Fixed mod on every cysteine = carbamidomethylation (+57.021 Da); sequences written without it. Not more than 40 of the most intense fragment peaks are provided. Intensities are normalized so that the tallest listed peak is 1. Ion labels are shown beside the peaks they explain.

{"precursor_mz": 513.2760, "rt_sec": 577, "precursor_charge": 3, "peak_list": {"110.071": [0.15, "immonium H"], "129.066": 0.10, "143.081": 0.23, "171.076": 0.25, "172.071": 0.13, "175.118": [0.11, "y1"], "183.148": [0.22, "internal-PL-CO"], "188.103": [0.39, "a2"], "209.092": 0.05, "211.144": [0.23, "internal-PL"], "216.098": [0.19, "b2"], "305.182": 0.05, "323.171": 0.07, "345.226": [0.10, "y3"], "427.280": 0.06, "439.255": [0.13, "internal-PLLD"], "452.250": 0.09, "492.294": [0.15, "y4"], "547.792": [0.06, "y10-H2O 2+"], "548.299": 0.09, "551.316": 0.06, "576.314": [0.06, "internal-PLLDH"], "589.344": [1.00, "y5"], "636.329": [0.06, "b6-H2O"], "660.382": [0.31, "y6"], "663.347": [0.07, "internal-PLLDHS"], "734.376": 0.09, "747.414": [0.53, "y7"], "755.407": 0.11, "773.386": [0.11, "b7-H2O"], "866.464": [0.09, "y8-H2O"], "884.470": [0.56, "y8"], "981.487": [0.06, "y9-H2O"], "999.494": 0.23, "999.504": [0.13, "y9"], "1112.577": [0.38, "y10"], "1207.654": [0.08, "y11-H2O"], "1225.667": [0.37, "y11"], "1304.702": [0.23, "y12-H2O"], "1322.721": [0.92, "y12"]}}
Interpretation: NTPLLDHSAPFVAR (0.99)
Mods: none; Monoisotopic mass: 1536.8049 Da; Mass error: +0.8 ppm; Explained intensity: 81%; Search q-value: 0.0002; Precursor neutral mass: 1536.806 Da

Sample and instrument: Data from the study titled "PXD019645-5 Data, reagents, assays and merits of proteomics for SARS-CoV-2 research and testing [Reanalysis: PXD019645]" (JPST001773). Digestion of the proteins employed trypsin. Mass spectrometer: Orbitrap Fusion Lumos.